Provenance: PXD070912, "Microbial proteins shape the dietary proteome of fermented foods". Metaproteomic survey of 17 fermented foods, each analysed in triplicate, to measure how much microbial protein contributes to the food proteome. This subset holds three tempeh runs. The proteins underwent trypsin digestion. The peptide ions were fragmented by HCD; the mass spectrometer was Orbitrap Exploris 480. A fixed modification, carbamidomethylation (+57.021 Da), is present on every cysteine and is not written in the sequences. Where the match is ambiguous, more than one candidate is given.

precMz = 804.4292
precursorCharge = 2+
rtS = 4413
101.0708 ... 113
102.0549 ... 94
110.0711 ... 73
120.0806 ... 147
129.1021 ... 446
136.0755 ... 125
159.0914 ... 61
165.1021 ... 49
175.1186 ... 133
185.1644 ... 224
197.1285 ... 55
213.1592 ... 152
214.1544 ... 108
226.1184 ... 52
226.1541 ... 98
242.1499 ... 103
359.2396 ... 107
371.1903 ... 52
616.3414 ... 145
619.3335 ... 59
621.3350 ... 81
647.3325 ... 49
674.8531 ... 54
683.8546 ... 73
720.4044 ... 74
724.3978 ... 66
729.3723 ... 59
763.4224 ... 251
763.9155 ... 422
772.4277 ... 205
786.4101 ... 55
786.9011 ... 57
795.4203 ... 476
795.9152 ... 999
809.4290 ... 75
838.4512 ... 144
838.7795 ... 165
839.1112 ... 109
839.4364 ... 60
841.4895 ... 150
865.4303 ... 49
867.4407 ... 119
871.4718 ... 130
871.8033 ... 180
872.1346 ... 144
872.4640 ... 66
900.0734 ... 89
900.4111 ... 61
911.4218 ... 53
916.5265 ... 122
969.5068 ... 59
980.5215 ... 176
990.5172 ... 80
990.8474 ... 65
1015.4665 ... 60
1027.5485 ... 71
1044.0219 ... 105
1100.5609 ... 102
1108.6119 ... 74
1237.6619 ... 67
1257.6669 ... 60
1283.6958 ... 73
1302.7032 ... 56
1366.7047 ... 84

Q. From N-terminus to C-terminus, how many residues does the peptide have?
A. It has 13 residues.

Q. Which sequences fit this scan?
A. QLEEKLM(+15.99)VFDLAR
Match confidence: firm, 99%

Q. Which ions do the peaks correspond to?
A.
- 175.1186: y(1) +R
- 359.2396: y(3) +LA
- 621.3350: y(5) +FD
- 720.4044: y(6) +V
- 867.4407: y(7) +M(+15.99)
- 980.5215: y(8) +L
- 1108.6119: y(9) +K
- 1237.6619: y(10) +E
- 619.3335: y(10)++
- 1366.7047: y(11) +E
- 683.8546: y(11)++
- 242.1499: b(2) +QL
- 371.1903: b(3) +E
- 916.5265: y(8)-CH4SO
- 1302.7032: y(11)-CH4SO
- 674.8531: y(11)-H2O++
- 969.5068: b(8)-H2O
- 101.0708: a(1)
- 214.1544: a(2)
- 772.4277: precursor-CH4SO++
- 795.4203: precursor-H2O++
- 795.9152: precursor-NH3++
- 102.0549: imm(E)
- 120.0806: imm(F)

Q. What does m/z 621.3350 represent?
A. The ion at m/z 621.3350 is y(5), corresponding to the last 5 residues (FDLAR), charge 1+.

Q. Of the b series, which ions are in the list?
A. b2 and b3.

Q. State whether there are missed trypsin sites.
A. Uncut after K5; total 1.